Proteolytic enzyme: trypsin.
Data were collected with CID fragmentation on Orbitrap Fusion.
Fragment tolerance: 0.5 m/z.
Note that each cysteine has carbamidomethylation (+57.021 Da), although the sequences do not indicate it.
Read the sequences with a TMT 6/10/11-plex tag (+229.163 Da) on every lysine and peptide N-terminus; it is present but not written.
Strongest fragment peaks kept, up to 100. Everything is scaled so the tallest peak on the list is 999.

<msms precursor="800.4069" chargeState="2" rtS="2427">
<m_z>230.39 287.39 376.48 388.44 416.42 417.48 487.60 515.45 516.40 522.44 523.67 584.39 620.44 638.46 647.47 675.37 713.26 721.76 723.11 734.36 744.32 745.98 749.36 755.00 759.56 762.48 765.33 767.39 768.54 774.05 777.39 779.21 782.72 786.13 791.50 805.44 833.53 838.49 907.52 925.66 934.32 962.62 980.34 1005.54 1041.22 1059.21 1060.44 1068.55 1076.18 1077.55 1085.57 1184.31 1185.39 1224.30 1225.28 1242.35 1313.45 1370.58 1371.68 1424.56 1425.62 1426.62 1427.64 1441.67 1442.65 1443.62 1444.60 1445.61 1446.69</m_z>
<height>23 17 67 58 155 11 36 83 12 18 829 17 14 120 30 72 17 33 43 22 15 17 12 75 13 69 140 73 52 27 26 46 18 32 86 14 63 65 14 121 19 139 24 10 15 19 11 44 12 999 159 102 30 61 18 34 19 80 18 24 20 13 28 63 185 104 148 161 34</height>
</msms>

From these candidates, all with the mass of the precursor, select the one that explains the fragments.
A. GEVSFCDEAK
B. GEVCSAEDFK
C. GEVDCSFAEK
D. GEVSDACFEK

B
b and y ion matches: 9 for A, 18 for B, 9 for C and 8 for D.

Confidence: near certain
Labelled peaks: 376.48 = y1; 388.44 = a2; 416.42 = b2; 417.48 = b2 isotope; 487.60 = a3; 515.45 = b3; 516.40 = b3 isotope; 523.67 = y2; 638.46 = y3; 647.47 = a4; 675.37 = b4; 762.48 = b5; 767.39 = y4; 791.50 = precursor-H2O²⁺; 833.53 = b6; 838.49 = y5; 925.66 = y6; 962.62 = b7; 1068.55 = y7-NH3; 1077.55 = b8; 1085.57 = y7